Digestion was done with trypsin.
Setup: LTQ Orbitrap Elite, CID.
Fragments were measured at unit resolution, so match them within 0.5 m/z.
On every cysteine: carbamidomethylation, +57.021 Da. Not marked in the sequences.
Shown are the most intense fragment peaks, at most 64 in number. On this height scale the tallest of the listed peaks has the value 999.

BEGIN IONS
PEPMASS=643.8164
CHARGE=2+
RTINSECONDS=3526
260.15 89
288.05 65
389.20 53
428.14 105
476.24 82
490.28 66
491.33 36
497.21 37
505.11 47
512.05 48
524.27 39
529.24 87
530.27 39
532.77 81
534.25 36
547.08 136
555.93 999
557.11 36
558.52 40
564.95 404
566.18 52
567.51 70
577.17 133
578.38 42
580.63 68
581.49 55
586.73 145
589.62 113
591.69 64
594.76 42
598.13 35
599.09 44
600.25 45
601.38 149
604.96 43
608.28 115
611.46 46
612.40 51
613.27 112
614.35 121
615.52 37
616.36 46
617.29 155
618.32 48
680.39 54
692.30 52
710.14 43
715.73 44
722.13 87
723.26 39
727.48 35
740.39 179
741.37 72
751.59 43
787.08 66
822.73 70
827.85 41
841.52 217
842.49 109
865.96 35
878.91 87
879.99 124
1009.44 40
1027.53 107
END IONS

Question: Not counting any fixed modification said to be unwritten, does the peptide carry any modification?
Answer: Negative.

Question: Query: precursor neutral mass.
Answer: 1285.618 Da. Working: subtract the proton mass 1.00728 from the m/z, then multiply by 2.

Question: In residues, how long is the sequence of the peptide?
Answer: It has 11 residues.

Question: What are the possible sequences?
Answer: SATWTYSTELK
P(correct): 0.99
Other contenders: -

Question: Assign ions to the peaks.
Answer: 260.15 [b3 or y2], 389.20 [y3], 428.14 [b4-H2O], 490.28 [y4], 529.24 [b5-H2O], 530.27 [b5-H2O M+1], 547.08 [b5], 555.93 [y9-H2O 2+], 564.95 [y9 2+], 577.17 [y5], 692.30 [b6-H2O], 740.39 [y6], 741.37 [y6 M+1], 841.52 [y7], 842.49 [y7 M+1], 1027.53 [y8 or b9]

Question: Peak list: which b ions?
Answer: b5.

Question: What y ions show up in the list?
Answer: y3, y4, y5, y6, y7 and y9.

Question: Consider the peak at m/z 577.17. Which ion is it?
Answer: You are looking at y5 at m/z 577.17, which corresponds to the last 5 residues (STELK), charge 1+.

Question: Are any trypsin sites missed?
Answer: None present.